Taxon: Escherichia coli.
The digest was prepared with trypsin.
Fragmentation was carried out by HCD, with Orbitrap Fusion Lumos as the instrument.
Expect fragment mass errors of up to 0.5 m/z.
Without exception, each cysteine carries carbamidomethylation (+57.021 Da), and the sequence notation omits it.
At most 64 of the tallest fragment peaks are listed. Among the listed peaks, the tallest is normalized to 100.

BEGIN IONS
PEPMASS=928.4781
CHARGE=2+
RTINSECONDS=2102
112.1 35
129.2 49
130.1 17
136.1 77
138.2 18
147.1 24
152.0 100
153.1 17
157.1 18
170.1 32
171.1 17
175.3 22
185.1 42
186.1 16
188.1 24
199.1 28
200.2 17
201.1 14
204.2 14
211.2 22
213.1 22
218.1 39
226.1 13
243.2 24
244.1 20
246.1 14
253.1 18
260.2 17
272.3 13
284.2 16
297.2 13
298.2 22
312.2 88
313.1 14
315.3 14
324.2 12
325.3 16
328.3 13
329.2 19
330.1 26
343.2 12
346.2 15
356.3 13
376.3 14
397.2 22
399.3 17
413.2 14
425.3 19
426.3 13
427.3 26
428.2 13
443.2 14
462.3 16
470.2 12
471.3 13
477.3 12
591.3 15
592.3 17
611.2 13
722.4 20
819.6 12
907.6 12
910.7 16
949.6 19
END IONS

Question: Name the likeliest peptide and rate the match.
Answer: LAIELDHDKVMNMQAK (prob. 99%)

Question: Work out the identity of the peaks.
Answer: y1-H2O at 129.2, y1 at 147.1, a2 at 157.1, b2 at 185.1, y2 at 218.1, b3 at 298.2, y3 at 346.2, a4 at 399.3, b4 at 427.3, y4 at 477.3, y5 at 591.3, y6 at 722.4, b8 at 907.6, y8 at 949.6

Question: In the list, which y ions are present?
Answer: y1, y2, y3, y4, y5, y6 and y8.

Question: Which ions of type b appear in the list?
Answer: b2, b3, b4 and b8.